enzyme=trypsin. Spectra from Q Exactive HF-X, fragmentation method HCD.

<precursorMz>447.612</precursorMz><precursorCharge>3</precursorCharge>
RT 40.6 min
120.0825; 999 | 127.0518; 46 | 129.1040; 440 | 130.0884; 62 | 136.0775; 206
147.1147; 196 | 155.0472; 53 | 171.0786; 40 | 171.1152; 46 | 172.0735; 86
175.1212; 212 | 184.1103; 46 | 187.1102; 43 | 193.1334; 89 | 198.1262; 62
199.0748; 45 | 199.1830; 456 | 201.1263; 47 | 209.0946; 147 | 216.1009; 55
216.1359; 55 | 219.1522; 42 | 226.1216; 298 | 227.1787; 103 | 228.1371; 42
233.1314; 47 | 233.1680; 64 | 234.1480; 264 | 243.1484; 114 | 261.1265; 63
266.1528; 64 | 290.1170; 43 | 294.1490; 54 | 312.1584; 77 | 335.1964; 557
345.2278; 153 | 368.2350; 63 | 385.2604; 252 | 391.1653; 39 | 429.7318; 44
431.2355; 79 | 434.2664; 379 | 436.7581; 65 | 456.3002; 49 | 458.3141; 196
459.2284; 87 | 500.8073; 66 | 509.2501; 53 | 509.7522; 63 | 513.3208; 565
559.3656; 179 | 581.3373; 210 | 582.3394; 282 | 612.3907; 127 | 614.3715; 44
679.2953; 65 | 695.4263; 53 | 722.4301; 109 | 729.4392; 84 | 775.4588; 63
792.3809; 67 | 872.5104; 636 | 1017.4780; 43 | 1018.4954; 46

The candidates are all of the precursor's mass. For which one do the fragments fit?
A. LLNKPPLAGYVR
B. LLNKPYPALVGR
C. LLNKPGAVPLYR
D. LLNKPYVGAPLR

Choice D, LLNKPYVGAPLR. Matching the b and y ions to the spectrum gives 7 for A, 9 for B, 7 for C and 13 for D.

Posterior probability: 0.99
Fragment matches: 175.1212 -> y1; 385.2604 -> y3; 193.1334 -> y3++; 456.3002 -> y4; 513.3208 -> y5; 612.3907 -> y6; 775.4588 -> y7; 872.5104 -> y8; 436.7581 -> y8++; 500.8073 -> y9++; 614.3715 -> y11++; 227.1787 -> b2; 729.4392 -> b6; 368.2350 -> y3-NH3; 434.2664 -> b8-H2O++; 199.1830 -> a2; 226.1216 -> GAP internal; 228.1371 -> VGA internal; 136.0775 -> imm(Y)